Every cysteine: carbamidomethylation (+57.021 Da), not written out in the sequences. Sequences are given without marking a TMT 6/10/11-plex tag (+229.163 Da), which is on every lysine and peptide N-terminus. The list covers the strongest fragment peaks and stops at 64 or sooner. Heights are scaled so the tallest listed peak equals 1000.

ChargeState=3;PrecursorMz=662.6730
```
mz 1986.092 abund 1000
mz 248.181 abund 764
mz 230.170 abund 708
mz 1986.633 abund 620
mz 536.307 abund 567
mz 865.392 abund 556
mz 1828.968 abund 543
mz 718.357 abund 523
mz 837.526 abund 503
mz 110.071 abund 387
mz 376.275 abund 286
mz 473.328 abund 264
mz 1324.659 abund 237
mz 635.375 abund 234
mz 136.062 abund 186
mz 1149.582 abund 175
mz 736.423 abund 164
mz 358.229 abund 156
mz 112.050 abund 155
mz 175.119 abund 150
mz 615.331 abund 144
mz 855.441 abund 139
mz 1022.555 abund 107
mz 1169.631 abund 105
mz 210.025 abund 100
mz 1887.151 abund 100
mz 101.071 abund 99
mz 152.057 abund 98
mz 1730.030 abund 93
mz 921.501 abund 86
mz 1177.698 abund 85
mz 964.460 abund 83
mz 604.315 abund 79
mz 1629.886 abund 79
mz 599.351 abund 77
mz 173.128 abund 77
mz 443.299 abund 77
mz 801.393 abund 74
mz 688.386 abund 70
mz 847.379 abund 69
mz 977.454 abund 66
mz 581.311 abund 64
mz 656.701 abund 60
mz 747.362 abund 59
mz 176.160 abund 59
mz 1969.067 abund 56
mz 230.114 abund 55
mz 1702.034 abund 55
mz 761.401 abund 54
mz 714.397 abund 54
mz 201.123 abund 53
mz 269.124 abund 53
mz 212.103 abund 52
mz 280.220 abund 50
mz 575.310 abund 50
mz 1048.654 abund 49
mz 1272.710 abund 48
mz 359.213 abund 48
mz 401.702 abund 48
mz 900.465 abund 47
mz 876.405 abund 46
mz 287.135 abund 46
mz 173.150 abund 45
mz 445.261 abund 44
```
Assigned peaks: {"230.170": "whole tag", "536.307": "y_2", "865.392": "b_6", "718.357": "b_5", "376.275": "y_1", "635.375": "y_3", "736.423": "y_4", "1022.555": "y_7", "101.071": "Q immonium", "921.501": "y_6", "964.460": "b_7", "604.315": "b_4", "801.393": "b_6-CH4SO", "847.379": "b_6-H2O", "269.124": "internal-TGQ-H2O", "359.213": "b_1", "900.465": "b_7-CH4SO", "287.135": "internal-TGQ"}
Call: ESTGNM[Oxidation]VTGQTVCK, 99%
Modifications: oxidation on M6; Monoisotopic mass: 1984.9964 Da; Explained intensity: 34%; Backbone bonds with an ion: 10 of 13; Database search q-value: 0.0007; Protein: Condensin complex subunit 1 (NCAPD2, Q15021); Residues: 584-597; Protein's organism: Homo sapiens; Observed mass: 1984.997 Da; Order not shown by the fragments: S2-G4, G9-Q10

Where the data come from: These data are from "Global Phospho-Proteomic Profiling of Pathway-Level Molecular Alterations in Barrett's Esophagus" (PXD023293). The origin of the sample is Homo sapiens. The sample: material: esophageal biopsy; multiplexed: Barrett's esophagus, paired adjacent normal and non-Barrett's control biopsies. Protease used: trypsin. Instrument | Q Exactive HF-X. Charge deconvolution was applied to those fragments whose charge was readable.